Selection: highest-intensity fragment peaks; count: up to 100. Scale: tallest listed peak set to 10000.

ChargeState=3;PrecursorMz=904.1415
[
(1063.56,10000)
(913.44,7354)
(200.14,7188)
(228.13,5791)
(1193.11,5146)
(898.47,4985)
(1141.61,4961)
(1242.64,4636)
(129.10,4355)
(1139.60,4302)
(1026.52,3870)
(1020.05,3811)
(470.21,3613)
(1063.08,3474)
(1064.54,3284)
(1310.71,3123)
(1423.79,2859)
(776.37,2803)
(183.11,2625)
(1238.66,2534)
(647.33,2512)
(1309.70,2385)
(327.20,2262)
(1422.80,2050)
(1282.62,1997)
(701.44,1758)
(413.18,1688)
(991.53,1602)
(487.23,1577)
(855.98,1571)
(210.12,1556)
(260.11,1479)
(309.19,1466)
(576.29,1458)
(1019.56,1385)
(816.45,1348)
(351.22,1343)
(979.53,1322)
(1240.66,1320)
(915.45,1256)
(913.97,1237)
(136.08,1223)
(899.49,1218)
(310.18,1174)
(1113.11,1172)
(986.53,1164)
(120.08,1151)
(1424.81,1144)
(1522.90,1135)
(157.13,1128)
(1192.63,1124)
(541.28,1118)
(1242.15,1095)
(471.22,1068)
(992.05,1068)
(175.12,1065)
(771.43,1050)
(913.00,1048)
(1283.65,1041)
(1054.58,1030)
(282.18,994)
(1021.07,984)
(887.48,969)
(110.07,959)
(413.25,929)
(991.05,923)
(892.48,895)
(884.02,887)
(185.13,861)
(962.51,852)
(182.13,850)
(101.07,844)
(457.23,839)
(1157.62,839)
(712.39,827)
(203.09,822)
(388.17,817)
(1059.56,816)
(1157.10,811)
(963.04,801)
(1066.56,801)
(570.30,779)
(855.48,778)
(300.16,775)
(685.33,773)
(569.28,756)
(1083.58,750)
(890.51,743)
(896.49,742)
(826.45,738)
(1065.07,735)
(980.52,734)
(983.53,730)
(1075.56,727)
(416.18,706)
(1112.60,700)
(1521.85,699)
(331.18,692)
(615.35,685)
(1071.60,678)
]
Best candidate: QVVCGVSGGVDSTVLAVLLHEAGVNMR
Posterior probability: 99%
Mods: none | Calculated monoisotopic mass: 2709.3942 Da | Precursor mass error: +3.1 ppm | Explained intensity: 49% | Protein: GMP synthase (glutamine-hydrolyzing) (Amuc_0738, B2UQ39) | Location: 214-240
Marked peaks: 175.12 y1, 576.29 y5, 647.33 y6, 776.37 y7, 913.44 y8, 457.23 y8^2, 1026.52 y9, 1139.60 y10, 570.30 y10^2, 1238.66 y11, 1309.70 y12, 1422.80 y13, 1521.85 y14, 855.48 y16^2, 913.00 y17^2, 962.51 y18^2, 991.05 y19^2, 1019.56 y20^2, 1112.60 y22^2, 1192.63 y24^2, 1242.15 y25^2, 228.13 b2, 327.20 b3, 487.23 b5, 210.12 b2-H2O, 309.19 b3-H2O, 310.18 b3-NH3, 413.18 b4-NH3, 470.21 b5-NH3, 569.28 b6-NH3, 1059.56 b22-NH3^2, 101.07 a1, 200.14 a2, 898.47 parent-NH3^3, 157.13 internal LA-CO, 185.13 internal LA, 203.09 internal VC, 260.11 internal VCG, 110.07 imm H, 855.98 y16^2 13C, 1310.71 y12 13C, 1423.79 y13 13C

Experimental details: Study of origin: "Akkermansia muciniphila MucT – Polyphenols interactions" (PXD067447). The biological material was derived from Akkermansia muciniphila ATCC BAA-835. Sample conditions: strain: MucT (ATCC BAA-835); material: cells; medium: basal medium; treatment: vehicle control; time: 12 h. Protease used: trypsin. Instrument: Orbitrap Exploris 480, HCD.